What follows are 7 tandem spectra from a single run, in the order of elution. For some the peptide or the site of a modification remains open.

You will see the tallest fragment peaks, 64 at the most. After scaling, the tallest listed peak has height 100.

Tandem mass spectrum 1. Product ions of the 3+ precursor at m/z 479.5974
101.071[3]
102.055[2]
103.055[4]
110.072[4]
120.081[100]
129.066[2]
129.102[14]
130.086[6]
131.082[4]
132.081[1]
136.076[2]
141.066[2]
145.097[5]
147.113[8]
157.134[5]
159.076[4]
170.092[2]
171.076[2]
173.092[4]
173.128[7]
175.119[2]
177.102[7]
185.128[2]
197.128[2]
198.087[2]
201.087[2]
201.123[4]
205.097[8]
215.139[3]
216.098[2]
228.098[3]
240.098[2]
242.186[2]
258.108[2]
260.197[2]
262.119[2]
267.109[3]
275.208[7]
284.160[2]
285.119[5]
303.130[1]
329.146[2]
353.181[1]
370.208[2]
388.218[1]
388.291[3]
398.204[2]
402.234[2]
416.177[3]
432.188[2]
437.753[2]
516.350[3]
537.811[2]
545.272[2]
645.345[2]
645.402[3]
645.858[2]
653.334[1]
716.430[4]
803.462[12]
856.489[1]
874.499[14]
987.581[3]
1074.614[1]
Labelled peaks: 147.113 -> y1 +K, 388.291 -> y3 +VK(+14.02), 516.350 -> y4 +Q, 716.430 -> y6 +AE, 803.462 -> y7 +S, 402.234 -> y7++, 874.499 -> y8 +A, 437.753 -> y8++, 987.581 -> y9 +L, 1074.614 -> y10 +S, 537.811 -> y10++, 205.097 -> b2 +FG, 262.119 -> b3 +G, 129.102 -> y1-H2O, 130.086 -> y1-NH3, 856.489 -> y8-H2O, 432.188 -> b5-H2O, 545.272 -> b6-H2O, 177.102 -> a2, 131.082 -> int. GT-CO, 141.066 -> int. GT-H2O, 157.134 -> int. LA-CO, 159.076 -> int. GT, 173.092 -> int. AE-CO, 173.128 -> int. SL-CO, 185.128 -> int. LA, 198.087 -> int. GGT-H2O, 201.087 -> int. AE, 201.123 -> int. SL, 216.098 -> int. GGT, 240.098 -> int. EQ-H2O, 242.186 -> int. VK(+14.02), 258.108 -> int. EQ, 303.130 -> int. GGTS, 329.146 -> int. AEQ, 416.177 -> int. SAEQ, 101.071 -> imm. Q, 102.055 -> imm. E, 120.081 -> imm. F
ID: FGGTSLASAEQVK(+14.02)K
Confidence in the match: 40%
Alternatives: FGGTSLASAE(+14.02)QVKK (prob. 15%)
The fragments leave the site open.
Observed mass: 1435.770 Da

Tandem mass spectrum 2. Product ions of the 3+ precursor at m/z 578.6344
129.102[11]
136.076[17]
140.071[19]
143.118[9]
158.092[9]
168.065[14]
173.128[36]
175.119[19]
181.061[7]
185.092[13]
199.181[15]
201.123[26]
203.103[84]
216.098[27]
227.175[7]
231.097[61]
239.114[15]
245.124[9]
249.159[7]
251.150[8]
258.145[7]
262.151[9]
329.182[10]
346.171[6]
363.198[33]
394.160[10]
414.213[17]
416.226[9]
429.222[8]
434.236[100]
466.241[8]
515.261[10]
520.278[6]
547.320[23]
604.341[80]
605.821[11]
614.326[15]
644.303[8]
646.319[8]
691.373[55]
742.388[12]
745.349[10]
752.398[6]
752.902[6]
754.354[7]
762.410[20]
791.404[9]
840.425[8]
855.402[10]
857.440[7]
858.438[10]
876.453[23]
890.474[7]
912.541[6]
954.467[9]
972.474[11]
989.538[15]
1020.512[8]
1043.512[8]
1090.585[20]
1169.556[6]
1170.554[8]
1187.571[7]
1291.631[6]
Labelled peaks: 1020.512 -> y8, 1291.631 -> y11 +AAE, 646.319 -> y11++, 216.098 -> b2 +SQ, 329.182 -> b3 +L, 129.102 -> y1-H2O, 855.402 -> b8-H2O, 1170.554 -> b11-H2O
ID: SQLIAAEC(+57.02)SVEEIRK picked at isotope +1
Confidence in the match: 25%
Observed mass: 1732.881 Da (M+1 peak)

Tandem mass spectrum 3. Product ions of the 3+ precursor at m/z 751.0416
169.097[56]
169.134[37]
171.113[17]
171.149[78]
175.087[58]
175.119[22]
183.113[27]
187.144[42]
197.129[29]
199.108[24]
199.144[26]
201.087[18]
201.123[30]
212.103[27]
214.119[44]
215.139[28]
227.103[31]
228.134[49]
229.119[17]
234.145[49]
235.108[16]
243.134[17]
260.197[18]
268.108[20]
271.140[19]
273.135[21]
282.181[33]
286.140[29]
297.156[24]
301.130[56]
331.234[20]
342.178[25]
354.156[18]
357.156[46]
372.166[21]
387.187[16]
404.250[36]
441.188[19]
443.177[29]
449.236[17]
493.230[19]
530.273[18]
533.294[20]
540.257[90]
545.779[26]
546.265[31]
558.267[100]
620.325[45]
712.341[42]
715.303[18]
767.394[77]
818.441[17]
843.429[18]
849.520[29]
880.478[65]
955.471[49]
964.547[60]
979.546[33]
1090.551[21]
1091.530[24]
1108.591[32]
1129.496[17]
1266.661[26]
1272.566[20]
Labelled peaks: 234.145 -> y2 +SK, 404.250 -> y4 +GL, 533.294 -> y5 +E, 620.325 -> y6 +S, 767.394 -> y7 +F, 880.478 -> y8 +I, 979.546 -> y9 +V, 1108.591 -> y10 +E, 1266.661 -> y12 +SA, 301.130 -> b2 +HY, 372.166 -> b3 +A, 558.267 -> b5 +SV, 712.341 -> b7 +PG, 493.230 -> b9++ +W(+15.99)A, 1272.566 -> b12 +SAE, 354.156 -> b3-H2O, 441.188 -> b4-H2O, 540.257 -> b5-H2O, 273.135 -> a2, 530.273 -> a5, 357.156 -> int. PGW(+15.99), 387.187 -> int. SAEV
ID: HYASVPGW(+15.99)ASAEVIFSEGLSK
Confidence in the match: 70%
Observed mass: 2250.103 Da

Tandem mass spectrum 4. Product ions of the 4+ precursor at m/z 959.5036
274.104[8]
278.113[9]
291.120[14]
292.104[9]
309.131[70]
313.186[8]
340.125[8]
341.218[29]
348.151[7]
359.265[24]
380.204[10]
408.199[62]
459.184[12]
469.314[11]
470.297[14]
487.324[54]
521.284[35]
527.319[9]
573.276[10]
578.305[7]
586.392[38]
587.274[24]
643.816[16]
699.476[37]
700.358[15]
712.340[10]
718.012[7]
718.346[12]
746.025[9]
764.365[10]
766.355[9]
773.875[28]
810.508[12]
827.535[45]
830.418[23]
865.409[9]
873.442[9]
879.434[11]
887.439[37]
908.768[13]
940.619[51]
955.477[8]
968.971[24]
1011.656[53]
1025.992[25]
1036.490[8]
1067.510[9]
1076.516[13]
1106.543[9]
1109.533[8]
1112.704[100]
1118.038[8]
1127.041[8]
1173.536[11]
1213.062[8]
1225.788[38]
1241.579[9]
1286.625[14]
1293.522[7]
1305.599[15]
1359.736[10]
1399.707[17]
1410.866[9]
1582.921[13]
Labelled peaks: 359.265 -> y3 +IVK, 487.324 -> y4 +Q, 586.392 -> y5 +V, 699.476 -> y6 +L, 827.535 -> y7 +Q, 940.619 -> y8 +L, 1011.656 -> y9 +A, 1112.704 -> y10 +T, 1225.788 -> y11 +L, 1410.866 -> y13 +GQ, 1582.921 -> y15 +GD, 469.314 -> y4-H2O, 470.297 -> y4-NH3, 810.508 -> y7-NH3, 274.104 -> int. TGD, 313.186 -> int. ALQ, 341.218 -> int. QLV
ID: NGYALGGEQSGHIIM(+15.99)LDYNTTGDGQLTALQLVQIVK picked at isotope +1
Confidence in the match: 45%
Alternatives: N(+0.98)GYALGGEQSGHIIM(+15.99)LDYNTTGDGQLTALQLVQIVK (prob. 35%)
Deamidation and a 13C precursor both add about 1 Da.
Observed mass: 3833.985 Da (M+1 peak)

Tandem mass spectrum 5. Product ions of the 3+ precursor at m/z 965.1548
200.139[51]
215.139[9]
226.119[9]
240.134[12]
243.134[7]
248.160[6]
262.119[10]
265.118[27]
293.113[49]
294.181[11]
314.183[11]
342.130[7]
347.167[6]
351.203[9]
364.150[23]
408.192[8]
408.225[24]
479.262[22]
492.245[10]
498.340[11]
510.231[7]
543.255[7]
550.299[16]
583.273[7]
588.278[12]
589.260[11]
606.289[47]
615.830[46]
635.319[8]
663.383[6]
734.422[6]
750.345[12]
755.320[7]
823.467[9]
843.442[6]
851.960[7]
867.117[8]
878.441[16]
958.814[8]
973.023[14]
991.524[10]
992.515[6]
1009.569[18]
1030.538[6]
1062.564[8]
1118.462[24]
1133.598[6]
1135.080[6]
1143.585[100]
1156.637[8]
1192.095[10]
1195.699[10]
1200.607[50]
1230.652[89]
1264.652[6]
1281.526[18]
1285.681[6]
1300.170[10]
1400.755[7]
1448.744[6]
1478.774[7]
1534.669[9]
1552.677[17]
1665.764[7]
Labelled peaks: 294.181 -> y2 +FK, 351.203 -> y3 +G, 408.225 -> y4 +G, 479.262 -> y5 +A, 240.134 -> y5++, 550.299 -> y6 +A, 663.383 -> y7 +L, 734.422 -> y8 +A, 851.960 -> y16++, 973.023 -> y18++ +LE, 1030.538 -> y19++ +D, 1143.585 -> y21++ +PE, 1200.607 -> y22++ +N, 1264.652 -> y23++ +K, 1300.170 -> y24++ +A, 867.117 -> y24+++, 293.113 -> b2 +YE, 364.150 -> b3 +A, 492.245 -> b4 +K, 606.289 -> b5 +N, 843.442 -> y16-NH3++, 1135.080 -> y21-NH3++, 1192.095 -> y22-NH3++, 588.278 -> b5-H2O, 589.260 -> b5-NH3, 265.118 -> a2, 958.814 -> prec-NH3+++, 200.139 -> int. AK, 215.139 -> int. LE-CO, 243.134 -> int. LE, 262.119 -> int. GGF, 314.183 -> int. AKN, 342.130 -> int. PED
ID: YEAKNPEDLEAIRQELEEALAAGGFK picked at isotope +2
Confidence in the match: 99%
Share of listed intensity explained: 60%; Observed mass: 2892.443 Da (M+2 peak)

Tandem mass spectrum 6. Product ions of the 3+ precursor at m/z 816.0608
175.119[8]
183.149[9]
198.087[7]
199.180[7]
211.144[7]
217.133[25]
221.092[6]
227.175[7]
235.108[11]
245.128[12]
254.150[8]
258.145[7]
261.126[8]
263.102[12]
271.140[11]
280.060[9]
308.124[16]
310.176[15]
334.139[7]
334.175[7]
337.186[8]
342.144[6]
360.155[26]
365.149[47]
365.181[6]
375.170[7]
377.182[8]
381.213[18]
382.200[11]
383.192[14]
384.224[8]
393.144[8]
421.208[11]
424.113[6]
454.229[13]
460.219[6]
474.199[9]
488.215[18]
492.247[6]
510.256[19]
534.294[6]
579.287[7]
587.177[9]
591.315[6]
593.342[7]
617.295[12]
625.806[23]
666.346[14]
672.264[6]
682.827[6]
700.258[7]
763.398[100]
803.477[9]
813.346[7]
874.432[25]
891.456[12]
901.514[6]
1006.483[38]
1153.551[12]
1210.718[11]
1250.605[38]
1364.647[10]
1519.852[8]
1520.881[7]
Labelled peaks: 310.176 -> y2 +YK, 381.213 -> y3 +A, 510.256 -> y4 +E, 666.346 -> y6 +GV, 763.398 -> y7 +P, 382.200 -> y7++, 891.456 -> y8 +Q, 1006.483 -> y9 +D, 1153.551 -> y10 +F, 1250.605 -> y11 +P, 625.806 -> y11++, 1364.647 -> y12 +N, 682.827 -> y12++, 280.060 -> b3 +AC(+47.98)G, 393.144 -> b4 +I, 700.258 -> b7 +SGY, 813.346 -> b8 +L, 492.247 -> y4-H2O, 591.315 -> y5-H2O, 874.432 -> y8-NH3, 617.295 -> y11-NH3++, 365.149 -> a4, 672.264 -> a7, 199.180 -> int. LL-CO, 217.133 -> int. PF-CO, 221.092 -> int. GY, 227.175 -> int. LL, 235.108 -> int. AY, 245.128 -> int. PF, 254.150 -> int. PGV, 258.145 -> int. GIS, 263.102 -> int. FD, 271.140 -> int. GVN, 308.124 -> int. SGY, 334.175 -> int. GYL, 360.155 -> int. PFD, 383.192 -> int. PGVE, 384.224 -> int. LGVN, 421.208 -> int. ISGY, 454.229 -> int. PGVEA, 474.199 -> int. NPFD, 488.215 -> int. PFDQ
ID: AC(+47.98)GISGYLLGVNPFDQPGVEAYK
Confidence in the match: 85%
Share of listed intensity explained: 80%; Observed mass: 2445.161 Da

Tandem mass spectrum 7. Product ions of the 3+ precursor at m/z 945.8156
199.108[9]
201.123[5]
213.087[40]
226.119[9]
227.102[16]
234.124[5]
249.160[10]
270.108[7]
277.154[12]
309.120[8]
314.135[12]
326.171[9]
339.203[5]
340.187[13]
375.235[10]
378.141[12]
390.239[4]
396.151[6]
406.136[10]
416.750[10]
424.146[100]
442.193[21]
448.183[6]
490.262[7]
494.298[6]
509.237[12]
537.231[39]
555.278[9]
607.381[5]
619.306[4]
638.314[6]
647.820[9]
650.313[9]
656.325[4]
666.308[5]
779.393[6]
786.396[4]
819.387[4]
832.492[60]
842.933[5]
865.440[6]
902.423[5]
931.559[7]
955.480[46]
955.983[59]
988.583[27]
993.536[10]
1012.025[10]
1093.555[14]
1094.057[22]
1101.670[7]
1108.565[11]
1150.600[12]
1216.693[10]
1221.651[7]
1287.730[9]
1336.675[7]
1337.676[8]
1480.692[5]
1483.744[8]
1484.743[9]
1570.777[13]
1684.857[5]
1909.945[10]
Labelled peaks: 375.235 -> y3 +VTR, 490.262 -> y4 +D, 619.306 -> y5 +E, 865.440 -> y7 +FV, 993.536 -> y8 +K, 1108.565 -> y9 +D, 1221.651 -> y10 +I, 1336.675 -> y11 +D, 1483.744 -> y12 +F, 1570.777 -> y13 +S, 1909.945 -> y16 +PEL, 955.480 -> y16++, 1012.025 -> y17++ +L, 1093.555 -> y18++ +Y, 309.120 -> b4, 424.146 -> b5 +D, 537.231 -> b6 +L, 650.313 -> b7 +I, 406.136 -> b5-H2O, 396.151 -> a5, 509.237 -> a6, 270.108 -> int. GPD, 326.171 -> int. PDL, 340.187 -> int. LPE, 390.239 -> int. LIY, 955.983 -> y16++ 13C, 1094.057 -> y18++ 13C, 1337.676 -> y11 13C, 1484.743 -> y12 13C
ID: GN(-17.03)GPDLIYLPELSFDIDKFVEDVTR
Confidence in the match: 70%
Observed mass: 2834.425 Da

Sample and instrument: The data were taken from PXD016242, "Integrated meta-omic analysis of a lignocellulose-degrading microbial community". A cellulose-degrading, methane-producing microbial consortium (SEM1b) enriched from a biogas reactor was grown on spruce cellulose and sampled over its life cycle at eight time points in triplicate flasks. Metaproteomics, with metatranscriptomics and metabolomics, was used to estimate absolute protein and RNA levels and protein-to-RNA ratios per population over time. Conditions of this sample: organism: SEM1b microbial consortium (Ruminiclostridium thermocellum, Coprothermobacter proteolyticus, Methanothermobacter thermautotrophicus and others); material: cells from culture; medium: spruce cellulose medium; time: 23 h. Peptides were produced with trypsin as the protease. Fragmentation was carried out by HCD, with Q Exactive as the instrument.